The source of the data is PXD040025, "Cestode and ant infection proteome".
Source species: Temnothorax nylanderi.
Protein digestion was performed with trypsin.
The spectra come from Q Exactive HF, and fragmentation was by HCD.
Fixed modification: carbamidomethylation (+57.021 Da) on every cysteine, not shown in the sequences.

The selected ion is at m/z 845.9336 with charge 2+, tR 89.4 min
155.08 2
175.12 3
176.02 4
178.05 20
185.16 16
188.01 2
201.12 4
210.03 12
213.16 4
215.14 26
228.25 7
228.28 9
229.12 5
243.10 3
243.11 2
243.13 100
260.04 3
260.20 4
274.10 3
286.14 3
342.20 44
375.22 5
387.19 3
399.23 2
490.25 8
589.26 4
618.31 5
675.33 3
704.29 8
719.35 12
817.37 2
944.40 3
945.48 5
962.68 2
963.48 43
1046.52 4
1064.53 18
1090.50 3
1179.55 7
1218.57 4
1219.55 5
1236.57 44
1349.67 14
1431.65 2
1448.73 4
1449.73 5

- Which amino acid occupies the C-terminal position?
  Lysine (K)

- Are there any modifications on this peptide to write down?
  Modifications to report: none.

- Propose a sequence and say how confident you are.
  IEVIGDTPFTQDDLK (0.99)

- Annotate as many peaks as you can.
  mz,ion
260.20,y2 +LK
375.22,y3 +D
490.25,y4 +D
618.31,y5 +Q
719.35,y6 +T
963.48,y8 +PF
1064.53,y9 +T
1179.55,y10 +D
1236.57,y11 +G
1349.67,y12 +I
675.33,y12(2+)
1448.73,y13 +V
243.13,b2 +IE
342.20,b3 +V
1046.52,y9-H2O
1218.57,y11-H2O
1219.55,y11-NH3
215.14,a2
185.16,int. VI-CO
201.12,int. EV-CO
213.16,int. VI
229.12,int. EV
274.10,int. GDT
286.14,int. IGD
387.19,int. IGDT
589.26,int. PFTQD
704.29,int. PFTQDD
1449.73,y13 isotope

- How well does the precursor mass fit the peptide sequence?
  Against the calculated m/z of 845.9303, the error is +3.9 ppm.